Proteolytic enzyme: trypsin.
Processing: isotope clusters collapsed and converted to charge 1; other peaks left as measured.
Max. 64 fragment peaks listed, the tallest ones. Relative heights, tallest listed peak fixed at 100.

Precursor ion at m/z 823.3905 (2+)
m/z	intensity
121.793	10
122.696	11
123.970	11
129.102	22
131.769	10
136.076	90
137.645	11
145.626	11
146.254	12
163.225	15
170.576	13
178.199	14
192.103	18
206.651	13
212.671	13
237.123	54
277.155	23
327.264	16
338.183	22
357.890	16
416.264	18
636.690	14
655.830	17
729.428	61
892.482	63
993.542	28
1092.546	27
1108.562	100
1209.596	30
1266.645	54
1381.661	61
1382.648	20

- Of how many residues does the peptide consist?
  15 amino acid residues.

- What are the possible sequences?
  YTDGTDTYELAGLAR
Conf.: high, 99%

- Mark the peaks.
  Imm-Y 136.076
a2 237.123
y4 416.264
y7 729.428
y8 892.482
y9 993.542
y10 1108.562
y11 1209.596
y12 1266.645
y13 1381.661

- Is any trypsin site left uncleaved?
  It has none.